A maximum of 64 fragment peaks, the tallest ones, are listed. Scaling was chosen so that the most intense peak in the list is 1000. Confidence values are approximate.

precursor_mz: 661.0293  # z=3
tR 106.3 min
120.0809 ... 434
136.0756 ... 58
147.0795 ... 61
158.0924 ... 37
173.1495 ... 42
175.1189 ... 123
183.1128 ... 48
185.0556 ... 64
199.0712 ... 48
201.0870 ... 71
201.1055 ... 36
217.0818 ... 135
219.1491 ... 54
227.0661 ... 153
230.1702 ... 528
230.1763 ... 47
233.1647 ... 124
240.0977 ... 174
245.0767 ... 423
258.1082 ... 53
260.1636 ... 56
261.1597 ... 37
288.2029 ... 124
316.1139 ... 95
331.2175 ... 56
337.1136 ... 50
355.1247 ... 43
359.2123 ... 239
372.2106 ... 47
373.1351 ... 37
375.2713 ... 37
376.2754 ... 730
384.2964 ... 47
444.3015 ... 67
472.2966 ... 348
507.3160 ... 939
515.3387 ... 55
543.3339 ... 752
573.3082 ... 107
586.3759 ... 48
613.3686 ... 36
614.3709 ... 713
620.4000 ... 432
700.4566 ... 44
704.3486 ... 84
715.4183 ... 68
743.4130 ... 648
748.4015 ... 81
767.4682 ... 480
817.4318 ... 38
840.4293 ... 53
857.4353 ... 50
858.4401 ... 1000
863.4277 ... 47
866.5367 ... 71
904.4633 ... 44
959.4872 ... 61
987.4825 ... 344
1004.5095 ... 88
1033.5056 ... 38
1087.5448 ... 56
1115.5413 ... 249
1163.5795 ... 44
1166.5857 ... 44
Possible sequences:
1. (+229.16)-ELAAEDEQVFLMK(+229.16) - very high
Mods: a TMT 6/10/11-plex tag on the N-terminus and a TMT 6/10/11-plex tag on K13
Explained intensity: 85%
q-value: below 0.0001
Source protein: Cytoplasmic dynein 1 light intermediate chain 2 (DYNC1LI2, O43237)
Residues: 353-365
Organism: Homo sapiens
Neutral mass: 1980.066 Da
Residues whose order the peaks leave open: none
Explained peaks: 120.0809 is imm. F | 201.0870 is internal AE | 217.0818 is internal ED-28 | 227.0661 is internal ED-18 | 230.1702 is tag ion | 233.1647 is internal FL-28 | 240.0977 is internal EQ-18 | 245.0767 is internal ED | 258.1082 is internal EQ | 261.1597 is internal FL | 316.1139 is internal AED | 331.2175 is a1 | 355.1247 is internal DEQ-18 | 359.2123 is b1 | 373.1351 is internal DEQ | 376.2754 is y1 | 444.3015 is a2 | 472.2966 is b2 | 507.3160 is y2 | 515.3387 is a3 | 543.3339 is b3 | 586.3759 is a4 | 614.3709 is b4 | 620.4000 is y3 | 715.4183 is a5 | 743.4130 is b5 | 767.4682 is y4 | 840.4293 is b6-18 | 858.4401 is b6 | 866.5367 is y5 | 959.4872 is a7 | 987.4825 is b7 | 1087.5448 is a8 | 1115.5413 is b8

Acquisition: Species sampled: Homo sapiens. Conditions of this sample: run type: fraction series; material: cells; fraction: 3. Peptides were generated by digestion with trypsin. How were the spectra acquired? On Q Exactive HF, using HCD.